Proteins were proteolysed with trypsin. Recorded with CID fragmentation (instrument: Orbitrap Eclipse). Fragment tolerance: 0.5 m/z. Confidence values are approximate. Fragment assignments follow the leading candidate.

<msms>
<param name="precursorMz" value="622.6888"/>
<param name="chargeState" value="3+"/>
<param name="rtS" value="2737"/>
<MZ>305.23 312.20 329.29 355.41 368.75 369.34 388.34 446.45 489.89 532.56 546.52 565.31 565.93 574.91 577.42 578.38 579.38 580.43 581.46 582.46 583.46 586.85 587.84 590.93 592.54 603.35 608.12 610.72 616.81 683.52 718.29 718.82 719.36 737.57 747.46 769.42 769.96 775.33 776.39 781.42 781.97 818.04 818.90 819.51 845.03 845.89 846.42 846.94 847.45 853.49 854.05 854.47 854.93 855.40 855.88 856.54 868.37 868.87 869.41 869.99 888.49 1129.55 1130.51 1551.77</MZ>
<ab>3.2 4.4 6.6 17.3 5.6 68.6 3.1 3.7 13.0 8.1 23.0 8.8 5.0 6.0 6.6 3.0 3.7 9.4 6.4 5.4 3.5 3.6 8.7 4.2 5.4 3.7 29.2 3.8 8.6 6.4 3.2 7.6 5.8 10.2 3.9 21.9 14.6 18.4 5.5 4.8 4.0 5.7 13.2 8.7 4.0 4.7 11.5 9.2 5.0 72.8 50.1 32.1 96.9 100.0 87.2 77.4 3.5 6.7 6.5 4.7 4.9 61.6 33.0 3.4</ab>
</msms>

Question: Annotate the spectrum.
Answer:
- 329.29: y3
- 718.29: y7
- 775.33: y8
- 388.34: y8²⁺
- 888.49: y9
- 1129.55: y12
- 565.31: y12²⁺
- 737.57: b1
- 369.34: b1²⁺
- 446.45: b3²⁺
- 489.89: b4²⁺
- 546.52: b5²⁺
- 574.91: b6²⁺
- 603.35: b7²⁺
- 683.52: b8²⁺
- 718.82: b9²⁺
- 769.42: b10²⁺
- 818.04: b11²⁺
- 846.42: b12²⁺
- 312.20: y3-NH3
- 616.81: prec-H2O³⁺
- 776.39: y8+i
- 1130.51: y12+i

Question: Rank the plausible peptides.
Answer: [TMTpro]-K[TMTpro]PGSIGGC[Carbamidomethyl]ATPGR
Confidence in the match: 0.99

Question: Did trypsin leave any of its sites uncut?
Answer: No missed cleavages.

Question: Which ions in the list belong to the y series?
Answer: y3, y7, y8, y9 and y12.